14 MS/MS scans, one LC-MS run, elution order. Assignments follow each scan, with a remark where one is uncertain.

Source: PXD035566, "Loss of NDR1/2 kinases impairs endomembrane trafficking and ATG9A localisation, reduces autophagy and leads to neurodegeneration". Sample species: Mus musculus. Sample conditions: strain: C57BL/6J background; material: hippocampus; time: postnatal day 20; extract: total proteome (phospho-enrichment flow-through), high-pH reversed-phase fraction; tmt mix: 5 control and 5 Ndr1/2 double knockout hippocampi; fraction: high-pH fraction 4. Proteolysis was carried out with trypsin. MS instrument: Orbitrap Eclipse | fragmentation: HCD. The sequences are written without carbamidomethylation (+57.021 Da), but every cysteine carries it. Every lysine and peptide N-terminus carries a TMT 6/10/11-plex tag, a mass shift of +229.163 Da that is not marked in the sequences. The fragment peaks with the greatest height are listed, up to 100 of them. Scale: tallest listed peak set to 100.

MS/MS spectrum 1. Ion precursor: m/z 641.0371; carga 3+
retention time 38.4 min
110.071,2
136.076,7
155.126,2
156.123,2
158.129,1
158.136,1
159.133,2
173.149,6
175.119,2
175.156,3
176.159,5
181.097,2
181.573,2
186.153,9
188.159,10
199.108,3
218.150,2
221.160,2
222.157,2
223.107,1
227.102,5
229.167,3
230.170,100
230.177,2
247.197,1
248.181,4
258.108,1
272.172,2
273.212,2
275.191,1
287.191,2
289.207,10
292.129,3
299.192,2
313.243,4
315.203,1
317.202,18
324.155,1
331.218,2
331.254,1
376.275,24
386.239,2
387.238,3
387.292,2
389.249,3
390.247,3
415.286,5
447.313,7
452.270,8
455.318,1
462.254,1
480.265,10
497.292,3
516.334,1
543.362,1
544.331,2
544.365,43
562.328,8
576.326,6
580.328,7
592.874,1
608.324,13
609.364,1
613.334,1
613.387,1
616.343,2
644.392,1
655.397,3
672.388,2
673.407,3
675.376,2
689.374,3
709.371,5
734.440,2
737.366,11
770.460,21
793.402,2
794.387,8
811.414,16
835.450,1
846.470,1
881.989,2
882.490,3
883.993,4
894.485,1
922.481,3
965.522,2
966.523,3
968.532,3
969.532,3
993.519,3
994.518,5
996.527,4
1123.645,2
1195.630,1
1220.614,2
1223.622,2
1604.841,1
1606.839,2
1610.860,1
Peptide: SYQEGKPEPAK, 99%
Protein: Succinate dehydrogenase assembly factor 4, mitochondrial (Sdhaf4, Q8BTE0)
Species: Mus musculus
What each peak is: y1 376.275; y2 447.313; y3 544.365; y4 673.407; y5 770.460; y7²⁺ 592.874; b1 317.202; b2 480.265; b3 608.324; b4 737.366; b5 794.387; b6²⁺ 576.326; b8²⁺ 689.374; y4-H2O 655.397; b2-H2O 462.254; b7-NH3²⁺ 616.343; a1 289.207; a2 452.270; a3 580.328; a4 709.371; int. PEP 324.155; int. EGK 544.331; int. QEGK 672.388; immonium Y 136.076; tag ion 230.170

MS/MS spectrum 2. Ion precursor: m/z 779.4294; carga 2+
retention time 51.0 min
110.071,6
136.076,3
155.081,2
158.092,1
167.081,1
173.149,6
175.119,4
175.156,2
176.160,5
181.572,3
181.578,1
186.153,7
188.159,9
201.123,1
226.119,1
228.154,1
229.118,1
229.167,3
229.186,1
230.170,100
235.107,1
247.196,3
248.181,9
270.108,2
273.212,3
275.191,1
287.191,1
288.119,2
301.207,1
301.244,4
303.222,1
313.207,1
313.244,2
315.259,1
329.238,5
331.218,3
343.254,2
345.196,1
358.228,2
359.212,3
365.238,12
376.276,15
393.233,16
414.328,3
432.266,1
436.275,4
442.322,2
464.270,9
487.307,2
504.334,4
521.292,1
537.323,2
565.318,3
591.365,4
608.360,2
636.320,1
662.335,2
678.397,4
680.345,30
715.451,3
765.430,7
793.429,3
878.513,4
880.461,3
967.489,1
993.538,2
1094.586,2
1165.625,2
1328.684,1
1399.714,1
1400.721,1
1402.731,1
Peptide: YATDISSSQK, 99%
Protein: Adenomatous polyposis coli protein (Apc, Q61315)
Species: Mus musculus
What each peak is: y1 376.276; y2 504.334; y3 591.365; y4 678.397; y5 765.430; y6 878.513; y7 993.538; y8 1094.586; y9 1165.625; b1 393.233; b2 464.270; b3 565.318; b4 680.345; b5 793.429; b6 880.461; b7 967.489; y2-NH3 487.307; b4-H2O 662.335; a1 365.238; a2 436.275; a3 537.323; int. ATD-H2O 270.108; int. ATD 288.119; immonium Y 136.076; tag ion 230.170

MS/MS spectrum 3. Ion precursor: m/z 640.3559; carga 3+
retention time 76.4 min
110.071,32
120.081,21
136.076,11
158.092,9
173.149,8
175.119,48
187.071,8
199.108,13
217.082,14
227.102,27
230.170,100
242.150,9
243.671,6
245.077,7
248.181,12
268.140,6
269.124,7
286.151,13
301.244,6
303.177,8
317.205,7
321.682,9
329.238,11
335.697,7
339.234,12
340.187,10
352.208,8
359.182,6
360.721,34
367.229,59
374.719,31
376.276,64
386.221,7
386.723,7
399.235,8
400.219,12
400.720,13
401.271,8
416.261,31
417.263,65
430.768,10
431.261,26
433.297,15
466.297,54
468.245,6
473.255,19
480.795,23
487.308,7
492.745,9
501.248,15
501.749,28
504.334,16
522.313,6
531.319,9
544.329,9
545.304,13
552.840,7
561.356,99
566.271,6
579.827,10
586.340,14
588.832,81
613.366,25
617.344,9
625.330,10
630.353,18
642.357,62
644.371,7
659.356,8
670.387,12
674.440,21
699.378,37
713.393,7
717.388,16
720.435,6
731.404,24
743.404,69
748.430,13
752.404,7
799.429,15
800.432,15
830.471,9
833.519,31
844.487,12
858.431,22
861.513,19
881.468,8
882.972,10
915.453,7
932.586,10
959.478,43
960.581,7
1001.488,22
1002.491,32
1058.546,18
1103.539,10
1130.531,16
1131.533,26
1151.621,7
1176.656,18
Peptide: GR(me)GFSIVTDTPELQR, 85%
Protein: LIM zinc-binding domain-containing Nebulette (Nebl, Q9DC07)
Species: Mus musculus
What each peak is: y1 175.119; y2 303.177; y3 416.261; y4 545.304; y5 642.357; y5²⁺ 321.682; y6 743.404; y7 858.431; y8 959.478; y9 1058.546; b5 748.430; b5²⁺ 374.719; b6 861.513; b6²⁺ 431.261; b7 960.581; b7²⁺ 480.795; b8²⁺ 531.319; b9 1176.656; b9²⁺ 588.832; b12²⁺ 752.404; y1-NH3 158.092; y2-NH3 286.151; y3-NH3 399.235; y5-NH3 625.330; b4-NH3 644.371; b5-NH3 731.404; b6-NH3 844.487; b8-H2O²⁺ 522.313; b9-H2O²⁺ 579.827; b10-H2O²⁺ 630.353; b13-NH3²⁺ 800.432; a5 720.435; a6 833.519; a7 932.586; int. PEL 340.187; int. PELQ 468.245; immonium F 120.081; tag ion 230.170

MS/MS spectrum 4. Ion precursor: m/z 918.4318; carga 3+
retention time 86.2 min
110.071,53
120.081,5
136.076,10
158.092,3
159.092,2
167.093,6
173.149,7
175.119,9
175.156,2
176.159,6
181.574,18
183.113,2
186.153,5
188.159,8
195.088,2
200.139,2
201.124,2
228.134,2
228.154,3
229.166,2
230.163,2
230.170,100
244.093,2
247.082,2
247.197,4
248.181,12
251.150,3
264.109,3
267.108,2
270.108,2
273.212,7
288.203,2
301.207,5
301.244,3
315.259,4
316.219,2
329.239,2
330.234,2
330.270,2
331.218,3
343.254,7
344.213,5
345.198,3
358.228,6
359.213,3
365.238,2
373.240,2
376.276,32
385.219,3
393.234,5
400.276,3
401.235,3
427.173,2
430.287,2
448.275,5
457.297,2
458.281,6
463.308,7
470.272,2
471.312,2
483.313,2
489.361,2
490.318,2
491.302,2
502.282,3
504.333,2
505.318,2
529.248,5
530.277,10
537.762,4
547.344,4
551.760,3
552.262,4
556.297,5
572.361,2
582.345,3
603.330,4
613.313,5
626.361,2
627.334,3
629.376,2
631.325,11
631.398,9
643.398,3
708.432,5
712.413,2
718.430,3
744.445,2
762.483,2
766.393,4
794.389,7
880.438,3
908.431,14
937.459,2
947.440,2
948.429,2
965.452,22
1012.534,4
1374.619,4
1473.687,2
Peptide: NGETYNGHLVSCDNWM(ox)NINLR as its M+1 isotope, 85% or NGETYNGHLVSCDNW(ox)MNINLR as its M+1 isotope, 15%
The peaks do not settle the modification site.
Protein: U6 snRNA-associated Sm-like protein LSm4 (Lsm4, Q9QXA5)
Species: Mus musculus
What each peak is for the leading candidate: y1 175.119; y2 288.203; y5 629.376; b1 344.213; b2 401.235; b3 530.277; b4 631.325; b5 794.389; b6 908.431; b7 965.452; b8²⁺ 551.760; y1-NH3 158.092; y3-NH3 385.219; y6-CH4SO 712.413; y8-CH4SO 1012.534; y11-CH4SO 1374.619; y12-CH4SO 1473.687; b4-H2O 613.313; b7-H2O 947.440; b7-NH3 948.429; a1 316.219; a2 373.240; a3 502.282; a4 603.330; a5 766.393; a6 880.438; a7 937.459; immonium H 110.071; immonium Y 136.076; immonium W 159.092; tag ion 230.170; b8²⁺ iso1 552.262

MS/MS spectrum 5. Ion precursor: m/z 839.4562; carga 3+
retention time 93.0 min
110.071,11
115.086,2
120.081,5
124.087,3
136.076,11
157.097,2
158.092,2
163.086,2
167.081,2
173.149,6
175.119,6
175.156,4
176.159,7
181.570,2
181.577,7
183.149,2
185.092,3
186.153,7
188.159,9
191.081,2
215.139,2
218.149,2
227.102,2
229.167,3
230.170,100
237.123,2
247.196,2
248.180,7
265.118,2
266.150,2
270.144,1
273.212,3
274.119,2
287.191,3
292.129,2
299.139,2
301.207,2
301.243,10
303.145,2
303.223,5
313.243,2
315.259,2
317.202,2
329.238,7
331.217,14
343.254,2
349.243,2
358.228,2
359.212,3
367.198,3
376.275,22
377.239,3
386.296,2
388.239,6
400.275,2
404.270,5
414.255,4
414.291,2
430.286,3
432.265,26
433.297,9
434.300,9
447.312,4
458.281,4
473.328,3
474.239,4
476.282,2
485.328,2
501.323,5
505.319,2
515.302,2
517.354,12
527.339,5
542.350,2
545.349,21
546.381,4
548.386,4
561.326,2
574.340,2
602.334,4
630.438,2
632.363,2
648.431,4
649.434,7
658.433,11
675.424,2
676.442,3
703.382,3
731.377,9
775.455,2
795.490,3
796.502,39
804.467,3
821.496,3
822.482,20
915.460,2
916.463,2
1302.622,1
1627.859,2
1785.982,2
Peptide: VEGSEPSVTYYRLEEVAK as its M+2 isotope, 90%
Protein: Cytochrome b5 type B (Cyb5b, Q9CQX2)
Species: Mus musculus
What each peak is: y1 376.275; y2 447.312; y3 546.381; y4 675.424; y5 804.467; b1 329.238; b2 458.281; b3 515.302; b4 602.334; b5 731.377; b7 915.460; a1 301.243; a2 430.286; a4 574.340; a5 703.382; immonium Y 136.076; tag ion 230.170; b7 iso1 916.463

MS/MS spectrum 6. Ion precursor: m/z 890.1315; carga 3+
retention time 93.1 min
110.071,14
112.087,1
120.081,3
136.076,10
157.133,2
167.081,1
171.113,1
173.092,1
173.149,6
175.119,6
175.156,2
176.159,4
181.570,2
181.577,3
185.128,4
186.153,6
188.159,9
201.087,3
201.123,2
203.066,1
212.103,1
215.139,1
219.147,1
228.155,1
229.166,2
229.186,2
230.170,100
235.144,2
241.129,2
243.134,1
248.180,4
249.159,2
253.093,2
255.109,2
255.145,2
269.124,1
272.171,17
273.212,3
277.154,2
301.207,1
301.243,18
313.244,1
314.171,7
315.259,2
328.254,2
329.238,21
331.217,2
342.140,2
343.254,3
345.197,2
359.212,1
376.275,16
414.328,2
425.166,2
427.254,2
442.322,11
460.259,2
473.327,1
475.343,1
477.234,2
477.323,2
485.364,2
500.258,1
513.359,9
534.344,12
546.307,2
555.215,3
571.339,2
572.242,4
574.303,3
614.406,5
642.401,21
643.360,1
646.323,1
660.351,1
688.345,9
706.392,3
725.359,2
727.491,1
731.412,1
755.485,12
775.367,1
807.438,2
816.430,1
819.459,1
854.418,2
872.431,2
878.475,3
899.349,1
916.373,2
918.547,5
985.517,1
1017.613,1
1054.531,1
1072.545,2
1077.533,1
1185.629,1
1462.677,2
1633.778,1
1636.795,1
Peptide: VLAELYVSDREGNDATGDGTK, 99%
Protein: Asparagine--tRNA ligase, cytoplasmic (Nars1, Q8BP47)
Species: Mus musculus
What each peak is: y1 376.275; y2 477.323; y3 534.344; y5 706.392; y6 807.438; y7 878.475; y12²⁺ 725.359; b1 329.238; b2 442.322; b3 513.359; b4 642.401; b5 755.485; b6 918.547; b7 1017.613; a1 301.243; a2 414.328; a3 485.364; a4 614.406; a5 727.491; int. LAE 314.171; int. LAEL 427.254; int. AELY 477.234; immonium R-NH3 112.087; immonium Y 136.076; tag ion 230.170

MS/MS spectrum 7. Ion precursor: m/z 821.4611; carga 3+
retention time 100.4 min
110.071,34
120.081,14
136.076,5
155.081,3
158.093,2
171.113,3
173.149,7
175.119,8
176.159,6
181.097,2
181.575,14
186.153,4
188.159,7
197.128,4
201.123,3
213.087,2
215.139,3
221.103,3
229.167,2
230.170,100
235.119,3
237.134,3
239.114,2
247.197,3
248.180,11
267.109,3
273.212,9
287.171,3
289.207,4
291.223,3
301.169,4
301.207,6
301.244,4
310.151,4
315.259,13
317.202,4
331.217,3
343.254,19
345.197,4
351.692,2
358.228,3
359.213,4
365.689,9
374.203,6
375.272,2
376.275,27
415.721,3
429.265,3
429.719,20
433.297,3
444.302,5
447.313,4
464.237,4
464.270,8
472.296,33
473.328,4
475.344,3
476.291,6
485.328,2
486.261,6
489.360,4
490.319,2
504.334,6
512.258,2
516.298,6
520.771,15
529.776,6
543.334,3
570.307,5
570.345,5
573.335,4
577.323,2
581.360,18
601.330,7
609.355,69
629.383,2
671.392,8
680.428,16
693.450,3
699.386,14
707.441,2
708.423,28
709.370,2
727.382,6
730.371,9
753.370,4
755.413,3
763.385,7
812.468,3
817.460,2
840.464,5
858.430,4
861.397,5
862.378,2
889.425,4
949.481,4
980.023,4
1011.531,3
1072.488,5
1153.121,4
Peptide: AGASISTLAGLSLREGEDQK as its M+1 isotope, 75%
What each peak is: y1 376.275; y2 504.334; b1 301.207; b2 358.228; b3 429.265; b4 516.298; b5 629.383; b7 817.460; a1 273.212; tag ion 230.170

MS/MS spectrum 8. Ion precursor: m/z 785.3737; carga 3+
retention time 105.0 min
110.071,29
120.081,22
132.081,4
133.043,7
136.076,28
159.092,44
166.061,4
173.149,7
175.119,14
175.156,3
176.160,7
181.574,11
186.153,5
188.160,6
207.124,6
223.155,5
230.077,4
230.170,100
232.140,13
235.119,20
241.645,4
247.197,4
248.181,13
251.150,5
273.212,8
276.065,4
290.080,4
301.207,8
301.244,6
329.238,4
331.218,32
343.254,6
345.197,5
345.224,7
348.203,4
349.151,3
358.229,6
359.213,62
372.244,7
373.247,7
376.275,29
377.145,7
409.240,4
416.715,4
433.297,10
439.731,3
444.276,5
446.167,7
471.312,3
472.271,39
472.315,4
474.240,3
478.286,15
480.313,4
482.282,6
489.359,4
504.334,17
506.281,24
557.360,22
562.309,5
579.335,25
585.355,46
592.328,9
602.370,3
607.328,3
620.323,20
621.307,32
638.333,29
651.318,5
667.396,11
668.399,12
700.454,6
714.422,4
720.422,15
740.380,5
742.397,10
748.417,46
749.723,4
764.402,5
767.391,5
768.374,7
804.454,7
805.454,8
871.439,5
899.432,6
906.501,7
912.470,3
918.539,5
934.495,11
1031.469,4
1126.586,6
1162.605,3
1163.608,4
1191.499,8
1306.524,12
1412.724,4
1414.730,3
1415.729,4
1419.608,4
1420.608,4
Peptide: AGNLYWIDCCEYPHIGR as its M+1 isotope, 99%
Protein: Low-density lipoprotein receptor-related protein 1B (Lrp1b, Q9JI18)
Species: Mus musculus
What each peak is: y1 175.119; y2 232.140; y3 345.224; y4 482.282; y4²⁺ 241.645; y5 579.335; y6 742.397; y7 871.439; y8 1031.469; y9 1191.499; y10 1306.524; y11 1419.608; b1 301.207; b2 358.229; b3 472.271; b4 585.355; b5 748.417; b6 934.495; b8 1162.605; y5-NH3 562.309; a1 273.212; a3 444.276; a4 557.360; a5 720.422; a6 906.501; int. PHI 348.203; immonium H 110.071; immonium C(cam) 133.043; immonium Y 136.076; immonium W 159.092; tag ion 230.170; b8 iso1 1163.608; y11 iso1 1420.608

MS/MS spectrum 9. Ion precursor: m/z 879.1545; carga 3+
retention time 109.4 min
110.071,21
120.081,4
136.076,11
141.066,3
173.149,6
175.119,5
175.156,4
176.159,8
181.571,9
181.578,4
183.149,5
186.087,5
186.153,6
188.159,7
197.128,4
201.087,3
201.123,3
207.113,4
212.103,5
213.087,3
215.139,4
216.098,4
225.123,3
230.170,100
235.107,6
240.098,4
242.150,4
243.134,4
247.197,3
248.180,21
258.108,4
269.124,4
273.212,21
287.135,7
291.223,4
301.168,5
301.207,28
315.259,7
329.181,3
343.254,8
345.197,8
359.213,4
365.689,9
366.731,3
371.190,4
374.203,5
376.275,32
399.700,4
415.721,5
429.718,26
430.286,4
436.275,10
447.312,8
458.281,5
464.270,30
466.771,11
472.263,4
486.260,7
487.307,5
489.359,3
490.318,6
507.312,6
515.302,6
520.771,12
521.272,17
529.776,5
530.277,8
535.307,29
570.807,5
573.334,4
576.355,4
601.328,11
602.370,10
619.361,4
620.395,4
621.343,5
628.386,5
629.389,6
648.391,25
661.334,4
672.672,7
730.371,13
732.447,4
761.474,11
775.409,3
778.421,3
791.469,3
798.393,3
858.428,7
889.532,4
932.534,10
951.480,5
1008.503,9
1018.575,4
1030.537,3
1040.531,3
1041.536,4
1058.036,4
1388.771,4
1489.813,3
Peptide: AYALLQEQTGGIIDAEREAK as its M+1 isotope, 99%
Protein: Janus kinase and microtubule interacting protein 2 (Jakmip2, D3YXK0)
Species: Mus musculus
What each peak is: y1 376.275; y2 447.312; y3 576.355; y4²⁺ 366.731; y6 932.534; y6²⁺ 466.771; b1 301.207; b2 464.270; b3 535.307; b4 648.391; b5 761.474; b6 889.532; b7 1018.575; y2-NH3 430.286; y7-NH3 1030.537; a1 273.212; a2 436.275; a3 507.312; a4 620.395; int. TGG 216.098; int. QTG-H2O 269.124; int. QTG 287.135; int. TGGI 329.181; int. LQE 371.190; immonium Y 136.076; tag ion 230.170

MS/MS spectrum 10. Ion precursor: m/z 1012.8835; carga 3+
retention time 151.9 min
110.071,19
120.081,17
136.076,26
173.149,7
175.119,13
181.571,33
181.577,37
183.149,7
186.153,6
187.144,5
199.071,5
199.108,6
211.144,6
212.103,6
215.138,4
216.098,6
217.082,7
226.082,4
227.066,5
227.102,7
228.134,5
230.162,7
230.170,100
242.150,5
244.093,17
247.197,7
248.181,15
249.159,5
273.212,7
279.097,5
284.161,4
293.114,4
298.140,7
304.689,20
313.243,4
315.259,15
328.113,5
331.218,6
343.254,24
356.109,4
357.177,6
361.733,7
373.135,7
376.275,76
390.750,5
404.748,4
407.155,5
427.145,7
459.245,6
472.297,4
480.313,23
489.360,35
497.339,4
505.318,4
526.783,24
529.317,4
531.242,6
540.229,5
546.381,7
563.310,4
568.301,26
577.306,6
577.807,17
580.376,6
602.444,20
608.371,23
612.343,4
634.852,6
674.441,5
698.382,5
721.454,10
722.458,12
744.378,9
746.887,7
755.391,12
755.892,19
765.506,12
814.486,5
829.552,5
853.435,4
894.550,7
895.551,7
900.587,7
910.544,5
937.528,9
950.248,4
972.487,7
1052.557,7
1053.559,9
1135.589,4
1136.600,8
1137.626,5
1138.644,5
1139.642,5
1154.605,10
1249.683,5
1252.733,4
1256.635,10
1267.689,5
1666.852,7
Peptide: LHQLSEDTLQDYLLNEEYLLK as its M+1 isotope, 99%
Protein: Kelch repeat and BTB domain-containing protein 3 (Kbtbd3, Q8BHI4)
Species: Mus musculus
What each peak is: y1 376.275; y2 489.360; y3 602.444; y4 765.506; y5 894.550; y7 1137.626; b1 343.254; b2 480.313; b3 608.371; b3²⁺ 304.689; b4 721.454; b5²⁺ 404.748; b6 937.528; b7 1052.557; b7²⁺ 526.783; b8²⁺ 577.306; b11²⁺ 755.391; b8-H2O 1135.589; b8-H2O²⁺ 568.301; a1 315.259; a3 580.376; int. TL-CO 187.144; int. SE-H2O 199.071; int. TL 215.138; int. QD-CO 216.098; int. SE 217.082; int. LN 228.134; int. QL 242.150; int. QD 244.093; int. DY 279.097; int. EY 293.114; int. LQD 357.177; int. NEE 373.135; int. QDY 407.155; immonium H 110.071; immonium Y 136.076; tag ion 230.170; b8²⁺ iso1 577.807; b4 iso1 722.458; b11²⁺ iso1 755.892; y5 iso1 895.551; b7 iso1 1053.559; b8-H2O iso1 1136.600

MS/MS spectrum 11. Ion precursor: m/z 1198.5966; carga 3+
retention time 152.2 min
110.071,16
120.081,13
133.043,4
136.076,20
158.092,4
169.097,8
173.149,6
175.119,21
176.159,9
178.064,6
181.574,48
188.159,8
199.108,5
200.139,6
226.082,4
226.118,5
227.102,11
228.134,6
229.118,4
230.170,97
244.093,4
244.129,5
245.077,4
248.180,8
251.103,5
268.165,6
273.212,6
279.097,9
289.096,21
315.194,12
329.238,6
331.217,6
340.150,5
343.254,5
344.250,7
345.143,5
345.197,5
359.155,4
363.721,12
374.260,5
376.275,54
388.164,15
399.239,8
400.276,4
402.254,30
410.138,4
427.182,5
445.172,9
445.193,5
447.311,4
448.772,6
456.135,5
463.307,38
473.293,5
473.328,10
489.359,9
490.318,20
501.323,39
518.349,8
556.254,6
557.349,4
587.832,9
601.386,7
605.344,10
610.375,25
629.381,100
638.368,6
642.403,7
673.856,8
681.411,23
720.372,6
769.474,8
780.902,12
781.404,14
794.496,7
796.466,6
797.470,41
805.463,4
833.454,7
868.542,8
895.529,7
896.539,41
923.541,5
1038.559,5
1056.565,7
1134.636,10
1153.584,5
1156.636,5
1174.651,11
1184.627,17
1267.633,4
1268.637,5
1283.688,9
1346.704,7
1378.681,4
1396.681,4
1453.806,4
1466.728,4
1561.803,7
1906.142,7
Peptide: TAVQPAVCQVIGMYDYTAQNDDELAFSK as its M+1 isotope, 99%
Protein: Intersectin-1 (Itsn1, Q9Z0R4)
Species: Mus musculus
What each peak is: y1 376.275; y2 463.307; y3 610.375; y4 681.411; y5 794.496; y6 923.541; y7 1038.559; y8 1153.584; y9 1267.633; y11 1466.728; b1 331.217; b2 402.254; b3 501.323; b4 629.381; b6 797.470; b7 896.539; b8 1056.565; b9 1184.627; b10 1283.688; b12 1453.806; a2 374.260; a3 473.328; a4 601.386; a6 769.474; a7 868.542; a9 1156.636; int. PA 169.097; int. VQ-CO 200.139; int. QP 226.118; int. VQ 228.134; int. DE 245.077; int. YD-CO 251.103; int. PAV 268.165; int. YD 279.097; int. CQ 289.096; int. VCQ 388.164; int. MYD 410.138; int. PAVCQ 556.254; immonium F 120.081; immonium C(cam) 133.043; immonium Y 136.076; tag ion 230.170; y9 iso1 1268.637

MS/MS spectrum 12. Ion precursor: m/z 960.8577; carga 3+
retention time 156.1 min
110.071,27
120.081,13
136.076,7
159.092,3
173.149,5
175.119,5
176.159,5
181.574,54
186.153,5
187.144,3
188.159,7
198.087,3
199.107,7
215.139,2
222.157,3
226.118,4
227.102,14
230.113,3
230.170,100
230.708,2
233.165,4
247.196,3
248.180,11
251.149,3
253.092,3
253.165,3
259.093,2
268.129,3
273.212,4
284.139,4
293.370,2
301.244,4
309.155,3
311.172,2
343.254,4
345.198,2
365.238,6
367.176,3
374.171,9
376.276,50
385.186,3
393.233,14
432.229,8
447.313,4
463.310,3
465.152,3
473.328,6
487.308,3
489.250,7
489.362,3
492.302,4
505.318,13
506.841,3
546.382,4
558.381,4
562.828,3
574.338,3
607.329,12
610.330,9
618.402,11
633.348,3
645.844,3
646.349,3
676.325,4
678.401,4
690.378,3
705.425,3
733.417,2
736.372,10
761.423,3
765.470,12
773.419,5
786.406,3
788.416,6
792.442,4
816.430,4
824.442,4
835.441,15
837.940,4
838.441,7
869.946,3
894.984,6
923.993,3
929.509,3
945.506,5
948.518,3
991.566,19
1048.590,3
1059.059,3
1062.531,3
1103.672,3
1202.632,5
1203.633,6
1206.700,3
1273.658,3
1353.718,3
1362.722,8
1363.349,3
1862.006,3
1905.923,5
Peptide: YVDEVIRDAPWTLTPEFLEK as its M+1 isotope, 99%
Protein: Choline-phosphate cytidylyltransferase B (Pcyt1b, Q811Q9)
Species: Mus musculus
What each peak is: y1 376.276; y2 505.318; y2²⁺ 253.165; y3 618.402; y4 765.470; y6 991.566; b1 393.233; b2 492.302; b3 607.329; b4 736.372; b5 835.441; b6 948.518; b8²⁺ 610.330; b9²⁺ 645.844; b12²⁺ 837.940; y2-H2O 487.308; b8-NH3 1202.632; b9-NH3 1273.658; a1 365.238; int. PWT-H2O 367.176; int. PEF 374.171; int. PWT 385.186; immonium F 120.081; immonium Y 136.076; immonium W 159.092; tag ion 230.170; b9²⁺ iso1 646.349; b12²⁺ iso1 838.441; b8-NH3 iso1 1203.633

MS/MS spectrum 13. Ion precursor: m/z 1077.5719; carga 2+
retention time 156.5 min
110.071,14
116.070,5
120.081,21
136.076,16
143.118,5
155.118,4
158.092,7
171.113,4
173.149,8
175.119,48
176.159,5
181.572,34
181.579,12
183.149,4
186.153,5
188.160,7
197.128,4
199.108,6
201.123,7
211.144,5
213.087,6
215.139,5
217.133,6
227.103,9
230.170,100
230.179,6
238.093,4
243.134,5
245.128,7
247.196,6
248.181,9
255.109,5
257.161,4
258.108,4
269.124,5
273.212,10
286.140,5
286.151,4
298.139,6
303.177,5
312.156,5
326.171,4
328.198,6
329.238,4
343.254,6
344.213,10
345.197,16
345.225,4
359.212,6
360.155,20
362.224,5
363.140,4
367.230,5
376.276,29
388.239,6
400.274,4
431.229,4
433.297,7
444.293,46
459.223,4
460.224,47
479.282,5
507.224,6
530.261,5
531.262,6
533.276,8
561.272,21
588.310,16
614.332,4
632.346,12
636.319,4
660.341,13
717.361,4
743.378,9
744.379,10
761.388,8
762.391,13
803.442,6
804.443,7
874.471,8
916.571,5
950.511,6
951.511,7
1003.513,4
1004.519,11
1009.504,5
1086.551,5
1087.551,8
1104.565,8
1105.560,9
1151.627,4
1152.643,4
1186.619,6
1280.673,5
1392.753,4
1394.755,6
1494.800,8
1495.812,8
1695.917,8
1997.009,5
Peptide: DDTVTIETVFPFDVAVR as its M+1 isotope, 99%
Protein: Trafficking protein particle complex subunit 11 (Trappc11, B2RXC1)
Species: Mus musculus
What each peak is: y1 175.119; y3 345.225; y4 444.293; y7 803.442; y8 950.511; y12 1392.753; b1 345.197; b2 460.224; b3 561.272; b4 660.341; b5 761.388; b6 874.471; b7 1003.513; b8 1104.565; y1-NH3 158.092; y2-NH3 257.161; y3-NH3 328.198; b5-H2O 743.378; b8-H2O 1086.551; a3 533.276; a4 632.346; int. DVA 286.140; int. PFD 360.155; int. PFDV 459.223; int. FPFD 507.224; int. PFDVA 530.261; immonium F 120.081; tag ion 230.170; int. PFDVA iso1 531.262; b5-H2O iso1 744.379; b5 iso1 762.391; y7 iso1 804.443; y8 iso1 951.511; b7 iso1 1004.519; b8-H2O iso1 1087.551; b8 iso1 1105.560

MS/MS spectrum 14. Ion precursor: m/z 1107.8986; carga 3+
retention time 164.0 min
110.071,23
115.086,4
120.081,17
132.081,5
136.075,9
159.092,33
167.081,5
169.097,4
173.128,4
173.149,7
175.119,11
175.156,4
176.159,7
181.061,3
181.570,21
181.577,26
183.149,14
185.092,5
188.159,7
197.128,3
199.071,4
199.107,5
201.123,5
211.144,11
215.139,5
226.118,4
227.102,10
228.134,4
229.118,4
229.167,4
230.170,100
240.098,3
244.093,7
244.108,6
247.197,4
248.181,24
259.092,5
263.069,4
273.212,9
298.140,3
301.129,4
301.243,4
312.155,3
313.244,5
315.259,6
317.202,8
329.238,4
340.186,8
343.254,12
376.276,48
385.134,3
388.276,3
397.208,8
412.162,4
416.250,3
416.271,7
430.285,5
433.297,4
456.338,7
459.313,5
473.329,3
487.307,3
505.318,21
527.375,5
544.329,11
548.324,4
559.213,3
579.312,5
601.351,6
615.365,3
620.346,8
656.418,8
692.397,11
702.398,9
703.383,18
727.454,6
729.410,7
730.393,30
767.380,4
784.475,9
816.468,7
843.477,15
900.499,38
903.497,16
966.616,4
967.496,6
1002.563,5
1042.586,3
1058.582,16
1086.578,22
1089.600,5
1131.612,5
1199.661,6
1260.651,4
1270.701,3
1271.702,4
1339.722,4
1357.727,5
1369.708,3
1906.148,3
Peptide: SVQGELGWIASPLEGGWEEVSIM(ox)DEK as its M+1 isotope, 99%
Protein: Ephrin type-A receptor 4 (Epha4, Q03137)
Species: Mus musculus
What each peak is: y1 376.276; y2 505.318; y3 620.346; y4 767.380; y6 967.496; b1 317.202; b2 416.271; b3 544.329; b4 601.351; b5 730.393; b6 843.477; b7 900.499; b8 1086.578; b9 1199.661; b10 1270.701; b11 1357.727; y2-H2O 487.307; y4-CH4SO 703.383; y5-CH4SO 816.468; y6-CH4SO 903.497; y7-CH4SO 1002.563; y8-CH4SO 1131.612; y9-CH4SO 1260.651; b11-H2O 1339.722; a2 388.276; a5 702.398; a8 1058.582; int. EGG 244.093; int. GGW 301.129; int. PLE 340.186; int. PLEG 397.208; immonium W 159.092; tag ion 230.170; b10 iso1 1271.702